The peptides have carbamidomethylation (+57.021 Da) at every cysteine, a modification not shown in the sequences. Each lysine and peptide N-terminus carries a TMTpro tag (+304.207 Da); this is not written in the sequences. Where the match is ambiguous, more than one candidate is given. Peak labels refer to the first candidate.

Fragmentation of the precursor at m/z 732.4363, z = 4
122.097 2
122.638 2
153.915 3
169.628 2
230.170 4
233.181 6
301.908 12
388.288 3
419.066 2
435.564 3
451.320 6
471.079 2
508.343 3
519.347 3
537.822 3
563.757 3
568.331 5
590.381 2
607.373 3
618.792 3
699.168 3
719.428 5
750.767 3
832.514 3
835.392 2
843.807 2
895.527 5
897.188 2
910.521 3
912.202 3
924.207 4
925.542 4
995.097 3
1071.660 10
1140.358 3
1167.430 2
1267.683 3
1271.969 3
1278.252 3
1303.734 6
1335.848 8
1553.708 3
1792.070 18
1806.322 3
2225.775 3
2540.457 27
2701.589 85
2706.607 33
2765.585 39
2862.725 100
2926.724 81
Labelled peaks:
451.320	y1+
508.343	y2+
568.331	y7++
519.347	b2+
590.381	b3+
719.428	b4+
832.514	b5+
1335.848	b7+
1792.070	b11+
1071.660	y7-CH4SO+
2926.724	prec+
Rank 1: TLAEIAKVELDNM(ox)PLRGK
Probability: 0.90
Other possibilities: none
Monoisotopic mass: 2925.7143 Da
Precursor error: +0.6 ppm
Bond coverage: 8 of 17
Order not fixed by the main ion series: T1-L2, A6-K7, V8-D11, N12-R16

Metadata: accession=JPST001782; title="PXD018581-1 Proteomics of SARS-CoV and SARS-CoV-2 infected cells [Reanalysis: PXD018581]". The sample: organism: Homo sapiens; strain: H1299; material: cells. Digestion: trypsin. The instrument was Q Exactive HF-X.